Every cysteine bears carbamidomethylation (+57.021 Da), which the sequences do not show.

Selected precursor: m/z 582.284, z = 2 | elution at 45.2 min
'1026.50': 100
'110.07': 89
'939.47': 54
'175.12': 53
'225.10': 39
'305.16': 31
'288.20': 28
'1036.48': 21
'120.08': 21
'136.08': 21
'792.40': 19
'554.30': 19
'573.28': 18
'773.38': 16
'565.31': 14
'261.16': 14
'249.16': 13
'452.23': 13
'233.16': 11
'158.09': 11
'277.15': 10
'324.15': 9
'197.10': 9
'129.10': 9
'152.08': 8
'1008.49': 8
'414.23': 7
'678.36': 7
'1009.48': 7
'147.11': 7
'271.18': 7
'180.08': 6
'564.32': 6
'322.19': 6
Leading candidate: HSFNNFELR [99%]
Modified residues: none | Theoretical neutral mass: 1162.5520 Da | Cleavages seen: 7 of 8 | Protein match: Adenylate cyclase type 8 (ADCY8, P40145) | Position in protein: 1080-1088 | Protein's organism: Homo sapiens | Neutral mass: 1162.553 Da | Order not shown by the fragments: F6-E7
Ion assignments: 110.07 is Imm-H, 120.08 is Imm-F, 158.09 is y1-NH3, 175.12 is y1, 197.10 is a2, 225.10 is b2, 271.18 is y2-NH3, 288.20 is y2, 564.32 is y4, 573.28 is prec-H2O²⁺, 678.36 is y5, 792.40 is y6, 939.47 is y7, 1008.49 is y8-H2O, 1009.48 is y8-NH3, 1026.50 is y8

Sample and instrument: Sample: Homo sapiens. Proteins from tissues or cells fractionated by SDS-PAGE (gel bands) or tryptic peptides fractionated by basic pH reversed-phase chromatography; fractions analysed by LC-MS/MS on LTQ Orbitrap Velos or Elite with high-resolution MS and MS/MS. The sample: clinical group: histologically normal; time: adult; material: spinal cord; extract: basic reversed-phase peptide fractionation; method: basic reversed-phase fractionation, LTQ Orbitrap Elite; fraction: 11. Protein cleavage by trypsin. Note that fragmentation was by HCD.